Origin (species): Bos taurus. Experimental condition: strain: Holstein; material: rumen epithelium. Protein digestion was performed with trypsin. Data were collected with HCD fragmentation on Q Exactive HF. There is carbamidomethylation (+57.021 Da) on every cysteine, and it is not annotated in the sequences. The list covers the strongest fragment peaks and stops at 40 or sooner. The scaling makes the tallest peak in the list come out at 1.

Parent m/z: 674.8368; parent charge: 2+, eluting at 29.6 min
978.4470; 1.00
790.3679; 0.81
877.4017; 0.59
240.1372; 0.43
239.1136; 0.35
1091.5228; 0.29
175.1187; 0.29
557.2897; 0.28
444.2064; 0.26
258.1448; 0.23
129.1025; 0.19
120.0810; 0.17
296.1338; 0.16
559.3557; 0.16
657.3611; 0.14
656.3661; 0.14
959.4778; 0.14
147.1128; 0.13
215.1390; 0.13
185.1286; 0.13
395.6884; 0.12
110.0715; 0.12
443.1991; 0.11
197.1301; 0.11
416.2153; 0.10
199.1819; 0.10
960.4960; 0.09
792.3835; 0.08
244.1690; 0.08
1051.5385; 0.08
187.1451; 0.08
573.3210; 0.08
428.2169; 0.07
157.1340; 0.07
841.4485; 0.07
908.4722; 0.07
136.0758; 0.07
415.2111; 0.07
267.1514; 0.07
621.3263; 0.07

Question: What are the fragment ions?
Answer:
- 978.4470: y8
- 790.3679: y6
- 877.4017: y7
- 240.1372: b3-18
- 1091.5228: y9
- 175.1187: y1
- 258.1448: b3
- 656.3661: b7
- 215.1390: internal-IT
- 395.6884: y6^2
- 197.1301: internal-IT-18
- 187.1451: internal-IT-28

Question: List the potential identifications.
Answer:
* GSIITSPCVVCR	0.99

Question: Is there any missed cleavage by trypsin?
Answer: Missed sites: 0.

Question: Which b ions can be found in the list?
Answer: b3 and b7.

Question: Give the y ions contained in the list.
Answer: y1, y6, y7, y8 and y9.

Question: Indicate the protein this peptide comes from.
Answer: DnaJ homolog subfamily A member 3, mitochondrial (DNAJA3, A0AAA9U0R9), residues 282 to 293.